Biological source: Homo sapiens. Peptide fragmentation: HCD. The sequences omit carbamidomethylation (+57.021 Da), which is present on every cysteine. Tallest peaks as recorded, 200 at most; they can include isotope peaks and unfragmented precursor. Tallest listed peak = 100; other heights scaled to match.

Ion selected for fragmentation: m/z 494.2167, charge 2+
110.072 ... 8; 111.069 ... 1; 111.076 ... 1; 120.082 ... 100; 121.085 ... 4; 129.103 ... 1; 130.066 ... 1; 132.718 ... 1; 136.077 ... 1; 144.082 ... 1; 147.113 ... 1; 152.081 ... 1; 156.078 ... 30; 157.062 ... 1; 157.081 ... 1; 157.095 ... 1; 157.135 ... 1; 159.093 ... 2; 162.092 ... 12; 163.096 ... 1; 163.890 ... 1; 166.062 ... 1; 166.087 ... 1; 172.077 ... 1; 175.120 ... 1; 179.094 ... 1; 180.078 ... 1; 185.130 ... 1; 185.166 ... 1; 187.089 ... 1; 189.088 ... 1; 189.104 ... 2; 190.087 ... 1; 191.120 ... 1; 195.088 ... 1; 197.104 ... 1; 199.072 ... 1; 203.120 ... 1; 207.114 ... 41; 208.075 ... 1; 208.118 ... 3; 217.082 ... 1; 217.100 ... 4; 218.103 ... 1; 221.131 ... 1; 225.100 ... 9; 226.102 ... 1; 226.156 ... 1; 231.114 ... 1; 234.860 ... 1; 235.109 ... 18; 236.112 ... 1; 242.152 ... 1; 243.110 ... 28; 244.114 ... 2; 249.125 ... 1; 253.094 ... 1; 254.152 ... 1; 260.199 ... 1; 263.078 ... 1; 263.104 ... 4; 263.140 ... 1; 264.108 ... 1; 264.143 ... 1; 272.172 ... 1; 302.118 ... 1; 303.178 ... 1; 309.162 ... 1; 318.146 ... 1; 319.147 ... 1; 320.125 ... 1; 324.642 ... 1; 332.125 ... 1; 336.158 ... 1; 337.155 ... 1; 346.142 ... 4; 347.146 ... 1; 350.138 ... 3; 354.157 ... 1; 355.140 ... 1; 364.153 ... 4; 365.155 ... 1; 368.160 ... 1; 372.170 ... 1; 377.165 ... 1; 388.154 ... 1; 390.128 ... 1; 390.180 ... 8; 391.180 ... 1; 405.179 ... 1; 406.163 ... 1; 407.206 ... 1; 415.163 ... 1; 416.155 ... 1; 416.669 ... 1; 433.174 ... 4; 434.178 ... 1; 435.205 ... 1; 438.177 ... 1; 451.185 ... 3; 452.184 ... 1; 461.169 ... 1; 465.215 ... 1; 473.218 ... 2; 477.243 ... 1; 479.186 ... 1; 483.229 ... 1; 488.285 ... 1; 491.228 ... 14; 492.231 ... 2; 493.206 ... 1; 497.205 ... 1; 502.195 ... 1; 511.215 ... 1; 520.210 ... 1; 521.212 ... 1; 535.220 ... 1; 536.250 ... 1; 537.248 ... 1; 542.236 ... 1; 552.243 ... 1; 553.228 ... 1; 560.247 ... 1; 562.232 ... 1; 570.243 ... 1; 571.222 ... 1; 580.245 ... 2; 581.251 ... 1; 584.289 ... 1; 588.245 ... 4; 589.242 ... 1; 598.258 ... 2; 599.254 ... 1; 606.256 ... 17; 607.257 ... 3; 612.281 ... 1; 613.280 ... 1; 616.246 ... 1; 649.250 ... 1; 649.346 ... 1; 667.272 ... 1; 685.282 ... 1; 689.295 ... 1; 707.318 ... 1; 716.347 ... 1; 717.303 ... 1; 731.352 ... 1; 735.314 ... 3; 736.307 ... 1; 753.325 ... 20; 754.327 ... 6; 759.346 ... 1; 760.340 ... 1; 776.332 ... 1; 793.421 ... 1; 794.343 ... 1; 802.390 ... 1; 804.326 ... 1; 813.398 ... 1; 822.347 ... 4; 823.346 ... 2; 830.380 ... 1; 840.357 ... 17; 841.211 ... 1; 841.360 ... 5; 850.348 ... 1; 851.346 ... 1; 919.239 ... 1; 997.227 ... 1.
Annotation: 156.078 = y(1), 243.110 = y(2), 390.180 = y(3), 491.228 = y(4), 606.256 = y(5), 753.325 = y(6), 377.165 = y(6)^2, 840.357 = y(7), 235.109 = b(2), 497.205 = b(4), 598.258 = b(5), 225.100 = y(2)-H2O, 372.170 = y(3)-H2O, 473.218 = y(4)-H2O, 588.245 = y(5)-H2O, 735.314 = y(6)-H2O, 368.160 = y(6)-H2O^2, 822.347 = y(7)-H2O, 217.100 = b(2)-H2O, 580.245 = b(5)-H2O, 207.114 = a(2), 189.088 = int DT-CO, 199.072 = int DT-H2O, 217.082 = int DT, 221.131 = int TF-CO, 231.114 = int TF-H2O, 249.125 = int TF, 263.104 = int FD, 318.146 = int TFS-H2O, 332.125 = int SFD-H2O, 336.158 = int TFS, 346.142 = int FDT-H2O, 350.138 = int SFD, 364.153 = int FDT, 451.185 = int SFDT, 110.072 = H immonium, 120.082 = F immonium, 111.076 = H immonium 13C, 121.085 = F immonium 13C, 157.081 = y(1) 13C, 208.118 = a(2) 13C, 218.103 = b(2)-H2O 13C, 226.102 = y(2)-H2O 13C, 236.112 = b(2) 13C, 244.114 = y(2) 13C, 264.108 = int FD 13C, 319.147 = int TFS-H2O 13C, 347.146 = int FDT-H2O 13C, 365.155 = int FDT 13C, 391.180 = y(3) 13C, 452.184 = int SFDT 13C, 492.231 = y(4) 13C, 581.251 = b(5)-H2O 13C, 607.257 = y(5) 13C, 754.327 = y(6) 13C, 823.346 = y(7)-H2O 13C, 841.360 = y(7) 13C
Candidate: FSFDTFSH
Match confidence: 99%
PTMs: none | Monoisotopic mass: 986.4134 Da | Error: +5.5 ppm | Source protein: Aldehyde dehydrogenase family 3 member B1 (ALDH3B1, P43353) | Position in protein: 417-424 | Species: Homo sapiens | Order not fixed by the main ion series: none